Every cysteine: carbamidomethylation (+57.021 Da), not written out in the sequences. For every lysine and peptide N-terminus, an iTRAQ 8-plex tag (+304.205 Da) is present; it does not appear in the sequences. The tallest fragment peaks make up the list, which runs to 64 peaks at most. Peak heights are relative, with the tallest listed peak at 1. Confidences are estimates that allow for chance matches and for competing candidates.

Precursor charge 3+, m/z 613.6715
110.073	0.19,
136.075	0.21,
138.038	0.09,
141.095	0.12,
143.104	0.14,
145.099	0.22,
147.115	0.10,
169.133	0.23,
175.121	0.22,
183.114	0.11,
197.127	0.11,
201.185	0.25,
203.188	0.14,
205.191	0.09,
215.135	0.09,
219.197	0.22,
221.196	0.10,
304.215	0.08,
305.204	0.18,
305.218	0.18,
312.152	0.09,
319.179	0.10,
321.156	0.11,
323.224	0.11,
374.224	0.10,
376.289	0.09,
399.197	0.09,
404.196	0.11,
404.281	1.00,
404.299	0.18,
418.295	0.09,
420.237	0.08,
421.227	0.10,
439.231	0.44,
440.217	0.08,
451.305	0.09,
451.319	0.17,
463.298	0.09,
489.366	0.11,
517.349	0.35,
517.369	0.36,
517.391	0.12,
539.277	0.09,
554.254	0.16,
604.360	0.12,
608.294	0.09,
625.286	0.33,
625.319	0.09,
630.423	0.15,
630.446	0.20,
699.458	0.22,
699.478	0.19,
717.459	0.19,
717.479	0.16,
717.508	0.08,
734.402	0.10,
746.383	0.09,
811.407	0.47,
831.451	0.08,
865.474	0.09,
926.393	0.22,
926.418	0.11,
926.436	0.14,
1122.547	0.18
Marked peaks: 175.121 (y1 +R), 439.231 (y3 +TY), 554.254 (y4 +D), 625.286 (y5 +A), 811.407 (y7 +SV), 926.418 (y8 +D), 1122.547 (y10 +PV), 404.281 (b1 +V), 517.369 (b2 +I), 630.446 (b3 +L), 717.479 (b4 +S), 321.156 (y2-17), 421.227 (y3-18), 699.478 (b4-18), 376.289 (a1), 489.366 (a2), 169.133 (internal PV-28), 197.127 (internal PV), 136.075 (immonium Y)
Match: VILSPVDSVADTYR, almost certain, 99%
Modified residues: only the fixed ones; Molecular formula: C75[13C]7H135N20[15N]O26; Mass error: -9.0 ppm; Cleavages seen: 10 of 13; Precursor neutral mass: 1837.993 Da

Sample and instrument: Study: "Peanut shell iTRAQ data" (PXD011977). Sample species: Arachis hypogaea. Sample conditions: run type: fraction series; material: shell; extract: high-pH reversed-phase peptide fraction; itraq channels: mixed treatment conditions. Enzyme used for proteolysis: trypsin. Acquisition was done on TripleTOF 5600.